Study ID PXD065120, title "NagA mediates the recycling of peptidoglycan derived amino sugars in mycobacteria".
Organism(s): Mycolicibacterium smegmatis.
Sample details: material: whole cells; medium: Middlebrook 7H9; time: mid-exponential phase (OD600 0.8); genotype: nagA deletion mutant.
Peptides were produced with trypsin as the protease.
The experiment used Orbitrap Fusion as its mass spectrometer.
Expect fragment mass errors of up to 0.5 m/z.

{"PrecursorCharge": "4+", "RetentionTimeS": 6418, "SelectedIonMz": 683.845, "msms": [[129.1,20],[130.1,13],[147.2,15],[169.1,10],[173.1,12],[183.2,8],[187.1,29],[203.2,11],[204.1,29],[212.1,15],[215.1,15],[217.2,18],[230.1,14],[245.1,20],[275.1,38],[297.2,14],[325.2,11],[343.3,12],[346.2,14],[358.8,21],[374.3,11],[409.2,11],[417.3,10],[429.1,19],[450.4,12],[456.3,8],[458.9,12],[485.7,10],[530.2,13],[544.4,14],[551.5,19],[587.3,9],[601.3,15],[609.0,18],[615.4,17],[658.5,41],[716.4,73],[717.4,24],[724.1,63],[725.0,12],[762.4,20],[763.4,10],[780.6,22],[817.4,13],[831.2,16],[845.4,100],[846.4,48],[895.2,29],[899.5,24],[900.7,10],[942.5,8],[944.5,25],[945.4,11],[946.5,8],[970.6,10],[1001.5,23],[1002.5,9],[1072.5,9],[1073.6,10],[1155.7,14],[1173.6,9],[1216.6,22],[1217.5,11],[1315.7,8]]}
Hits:
1) MREIADEVGATLMVDMAHFAGLVAGK - almost certain, 99%
Modifications: none
Matched intensity: 75%
Backbone bonds with an ion: 22 of 25
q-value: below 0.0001
Protein match: Serine hydroxymethyltransferase (glyA, A0R2V7)
Species: Mycolicibacterium smegmatis
Observed mass: 2731.351 Da
Peak assignments:
y1-H2O+ 129.1
y1+ 147.2
y2-NH3+ 187.1
y2+ 204.1
y3+ 275.1
b6++ 358.8
y4+ 374.3
b3+ 417.3
y9++ 450.4
b4+ 530.2
y6+ 544.4
y11++ 551.5
b11++ 587.3
b5+ 601.3
y12++ 609.0
y7+ 615.4
y13++ 658.5
b6+ 716.4
b6+ 13C 717.4
y14++ 724.1
y8+ 762.4
y8+ 13C 763.4
y15++ 780.6
a7+ 817.4
y16++ 831.2
b7+ 845.4
b7+ 13C 846.4
y18++ 895.2
y9+ 899.5
y9+ 13C 900.7
b8+ or y19++ 944.5
y10+ 970.6
b9+ 1001.5
b9+ 13C 1002.5
b10+ 1072.5
b11+ 1173.6
y12+ 1216.6
y12+ 13C 1217.5
y13+ 1315.7